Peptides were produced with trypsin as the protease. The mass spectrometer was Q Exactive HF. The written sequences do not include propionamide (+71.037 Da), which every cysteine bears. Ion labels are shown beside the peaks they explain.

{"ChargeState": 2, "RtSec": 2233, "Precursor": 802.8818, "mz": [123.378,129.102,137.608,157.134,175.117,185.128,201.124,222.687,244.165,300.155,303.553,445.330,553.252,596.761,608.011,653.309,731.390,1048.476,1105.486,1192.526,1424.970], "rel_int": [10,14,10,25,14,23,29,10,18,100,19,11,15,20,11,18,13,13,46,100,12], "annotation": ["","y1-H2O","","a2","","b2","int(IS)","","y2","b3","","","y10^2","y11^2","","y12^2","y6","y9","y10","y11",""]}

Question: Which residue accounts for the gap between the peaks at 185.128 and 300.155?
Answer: The spacing of 115.027 matches aspartate (D), whose residue mass is 115.027.

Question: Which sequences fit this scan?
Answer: ALDISGSDDEMARPK, probability 0.99

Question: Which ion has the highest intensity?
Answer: mz=300.155; ion=b3; description=the first 3 residues (ALD), charge 1+